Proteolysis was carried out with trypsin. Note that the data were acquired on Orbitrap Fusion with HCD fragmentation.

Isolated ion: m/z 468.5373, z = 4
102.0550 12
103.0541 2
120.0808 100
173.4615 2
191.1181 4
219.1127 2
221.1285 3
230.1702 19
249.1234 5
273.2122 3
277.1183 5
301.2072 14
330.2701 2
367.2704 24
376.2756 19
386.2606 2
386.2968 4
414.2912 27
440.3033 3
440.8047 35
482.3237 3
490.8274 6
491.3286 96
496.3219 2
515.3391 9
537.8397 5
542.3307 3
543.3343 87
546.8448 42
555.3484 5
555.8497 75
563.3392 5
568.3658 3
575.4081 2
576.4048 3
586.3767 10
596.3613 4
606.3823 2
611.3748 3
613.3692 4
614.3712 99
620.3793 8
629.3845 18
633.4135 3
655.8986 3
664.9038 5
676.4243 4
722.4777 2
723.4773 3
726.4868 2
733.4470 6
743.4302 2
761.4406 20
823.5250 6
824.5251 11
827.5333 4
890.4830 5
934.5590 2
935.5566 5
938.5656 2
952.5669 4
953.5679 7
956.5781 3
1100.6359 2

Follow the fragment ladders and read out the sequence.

Given a precursor m/z of 468.5373 and a charge of 4+, the neutral mass equals 1870.120 Da.

b series, N-terminal end first, starting from the mass of a proton (1.007):
b1 301.2072: +300.1999 = A with the terminal +229.16
b2 414.2912: +113.0840 = L/I
b3 543.3343: +129.0431 = E
b4 614.3712: +71.0369 = A
b5 761.4406: +147.0694 = F
b6 890.4830: +129.0424 = E
Between the last b ion and the whole peptide (MH+ - H2O): 962.63 = an unassigned stretch

Putting the steps together: [TMT6plex]-ALEAFE[962.63]. This is not a full sequence. Each L may be isoleucine.

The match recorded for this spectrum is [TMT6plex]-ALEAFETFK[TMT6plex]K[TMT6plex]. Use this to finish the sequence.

962.63: TFK[TMT6plex]K[TMT6plex], 962.632 by calculation
The peptide's calculated mass is 1870.117 Da.

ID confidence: high
Matched peaks: Imm-E 102.0550, Imm-F 120.0808, internal AF-CO 191.1181, internal AF 219.1127, internal TF-CO 221.1285, tag ion 230.1702, internal TF 249.1234, a1+ 273.2122, internal FE 277.1183, b1+ 301.2072, y2++ 367.2704, y1+ 376.2756, a2+ 386.2968, b2+ 414.2912, y3++ 440.8047, y4-H2O++ 482.3237, y4++ 491.3286, a3+ 515.3391, b3+ 543.3343, y5-H2O++ 546.8448, y5++ 555.8497, a4+ 586.3767, b4-H2O+ 596.3613, internal TFK[TMT6plex] 606.3823, b4+ 614.3712, y6-H2O++ 620.3793, y6++ 629.3845, y7-H2O++ 655.8986, y7++ 664.9038, a5+ 733.4470, b5-H2O+ 743.4302, b5+ 761.4406, b6+ 890.4830